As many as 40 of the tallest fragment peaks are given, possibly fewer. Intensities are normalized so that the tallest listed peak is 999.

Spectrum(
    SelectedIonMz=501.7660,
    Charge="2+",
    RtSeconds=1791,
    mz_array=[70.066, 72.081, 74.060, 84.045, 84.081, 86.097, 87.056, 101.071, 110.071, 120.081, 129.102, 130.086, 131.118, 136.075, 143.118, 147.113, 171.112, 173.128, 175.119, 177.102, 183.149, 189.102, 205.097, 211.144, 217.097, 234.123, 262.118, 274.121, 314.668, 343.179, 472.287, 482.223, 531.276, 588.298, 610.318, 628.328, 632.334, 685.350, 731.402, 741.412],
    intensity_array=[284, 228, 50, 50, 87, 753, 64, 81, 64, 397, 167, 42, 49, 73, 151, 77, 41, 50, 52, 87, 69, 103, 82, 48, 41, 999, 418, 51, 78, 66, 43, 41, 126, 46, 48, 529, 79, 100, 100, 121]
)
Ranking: {"[Carbamidomethyl]-GFLPPASEK": 0.70}
Measured neutral mass: 1001.517 Da
Annotation: 70.066 [imm P], 84.045 [imm E-H2O], 84.081 [imm K-NH3], 86.097 [imm L/I], 87.056 [a1], 120.081 [imm F], 129.102 [y1-H2O], 130.086 [y1-NH3], 147.113 [y1], 183.149 [internal LP-CO], 211.144 [internal LP], 234.123 [a2], 262.118 [b2], 314.668 [y6++], 482.223 [internal PPASE], 531.276 [y5], 610.318 [y6-H2O], 628.328 [y6], 741.412 [y7]

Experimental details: Conditions of this sample: material: liver. Enzyme used for proteolysis: trypsin. Fragment ions were generated by HCD.